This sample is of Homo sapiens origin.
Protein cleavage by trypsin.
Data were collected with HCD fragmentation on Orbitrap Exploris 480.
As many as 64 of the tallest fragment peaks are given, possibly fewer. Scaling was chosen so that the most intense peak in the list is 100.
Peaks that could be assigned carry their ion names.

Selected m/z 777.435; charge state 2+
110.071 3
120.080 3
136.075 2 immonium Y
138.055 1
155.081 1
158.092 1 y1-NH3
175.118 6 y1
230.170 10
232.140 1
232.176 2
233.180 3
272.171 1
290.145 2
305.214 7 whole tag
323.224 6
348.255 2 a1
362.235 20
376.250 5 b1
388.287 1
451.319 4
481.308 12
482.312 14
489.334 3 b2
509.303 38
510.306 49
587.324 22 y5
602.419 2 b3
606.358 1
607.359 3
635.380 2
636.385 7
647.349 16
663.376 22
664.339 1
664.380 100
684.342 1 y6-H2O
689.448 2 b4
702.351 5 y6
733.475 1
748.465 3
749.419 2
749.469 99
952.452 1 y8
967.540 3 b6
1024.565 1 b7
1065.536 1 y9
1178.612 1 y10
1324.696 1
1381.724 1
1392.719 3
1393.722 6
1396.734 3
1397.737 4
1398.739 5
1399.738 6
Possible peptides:
1) (tmtpro)-ALLSYDGLNQR	90%
PTMs: a TMTpro tag on the N-terminus
Cleavages seen: 8 of 10
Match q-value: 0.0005
Source protein: Mammalian ependymin-related protein 1 (EPDR1, Q9UM22)
Protein's organism: Homo sapiens
Observed mass: 1552.855 Da
Order taken from the database: L8-Q10